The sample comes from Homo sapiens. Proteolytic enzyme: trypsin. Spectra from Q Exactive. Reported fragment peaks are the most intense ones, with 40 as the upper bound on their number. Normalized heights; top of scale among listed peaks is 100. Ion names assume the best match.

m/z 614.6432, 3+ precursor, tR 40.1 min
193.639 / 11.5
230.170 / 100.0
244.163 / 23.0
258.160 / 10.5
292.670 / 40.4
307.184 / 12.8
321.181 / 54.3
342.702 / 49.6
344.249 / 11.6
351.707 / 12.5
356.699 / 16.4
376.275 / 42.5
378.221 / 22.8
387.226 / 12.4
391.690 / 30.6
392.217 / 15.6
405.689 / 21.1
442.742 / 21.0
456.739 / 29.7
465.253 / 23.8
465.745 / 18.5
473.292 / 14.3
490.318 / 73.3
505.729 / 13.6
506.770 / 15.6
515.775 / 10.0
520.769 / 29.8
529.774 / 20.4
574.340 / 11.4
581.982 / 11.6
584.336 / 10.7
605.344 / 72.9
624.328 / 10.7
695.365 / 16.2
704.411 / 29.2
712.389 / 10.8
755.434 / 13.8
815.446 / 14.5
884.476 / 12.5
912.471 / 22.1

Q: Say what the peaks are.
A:
  376.275 y1 +K[TMT6plex]
  490.318 y2 +N
  605.344 y3 +D
  704.411 y4 +V
  193.639 b1^2 +[TMT6plex]-R
  258.160 b2^2 +E
  405.689 b5^2 +S[Phospho]GA
  505.729 b7^2 +AE
  473.292 y2-NH3
  815.446 y5-NH3
  584.336 b3-H3PO4
  292.670 b3-H3PO4^2
  321.181 b4-H3PO4^2
  712.389 b5-H3PO4
  356.699 b5-H3PO4^2
  392.217 b6-H3PO4^2
  912.471 b7-H3PO4
  456.739 b7-H3PO4^2
  520.769 b8-H3PO4^2
  581.982 precursor-H3PO4^3
  230.170 tag ion

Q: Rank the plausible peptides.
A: {"[TMT6plex]-RES[Phospho]GAAEQVDNK[TMT6plex]": "99%"}

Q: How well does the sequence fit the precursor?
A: Using the theoretical m/z of 614.6435, one obtains an error of -0.5 ppm.

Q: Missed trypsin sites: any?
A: 1 altogether: after R1.

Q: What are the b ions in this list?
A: b1, b2, b5 and b7.